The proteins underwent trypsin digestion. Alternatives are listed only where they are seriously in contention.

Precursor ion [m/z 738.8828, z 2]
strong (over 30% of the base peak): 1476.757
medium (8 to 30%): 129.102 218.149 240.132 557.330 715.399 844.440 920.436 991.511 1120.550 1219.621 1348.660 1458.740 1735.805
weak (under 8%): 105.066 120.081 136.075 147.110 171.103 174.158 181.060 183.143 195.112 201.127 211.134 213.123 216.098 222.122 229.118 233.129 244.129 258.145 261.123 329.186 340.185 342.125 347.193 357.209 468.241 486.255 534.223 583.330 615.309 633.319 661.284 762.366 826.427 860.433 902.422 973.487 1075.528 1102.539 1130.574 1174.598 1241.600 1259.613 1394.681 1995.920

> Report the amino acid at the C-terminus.
K, that is, lysine.

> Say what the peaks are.
120.081 F immonium
129.102 y1-H2O
147.110 y1
218.149 y2
229.118 internal EV
240.132 b2-H2O
258.145 b2
329.186 y3-H2O
340.185 b3-NH3
347.193 y3
357.209 b3
468.241 b4-H2O
486.255 b4
557.330 y5
615.309 b5-H2O
633.319 b5
715.399 y7
762.366 b6
826.427 y8-H2O
844.440 y8
902.422 b8-H2O
920.436 b8
973.487 y9-H2O
991.511 y9
1102.539 y10-H2O
1120.550 y10
1130.574 b10
1219.621 y11
1241.600 b11-H2O
1259.613 b11
1348.660 y12
1476.757 precursor

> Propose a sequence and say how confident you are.
KEVEFEGTPLEAK
Probability: 99%

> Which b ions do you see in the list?
b2, b3, b4, b5, b6, b8, b10 and b11.

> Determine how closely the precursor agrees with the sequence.
Theory gives m/z 738.8827; the error is then +0.2 ppm.

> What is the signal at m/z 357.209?
Peak at m/z 357.209, assigned b3: the first 3 residues (KEV), charge 1+.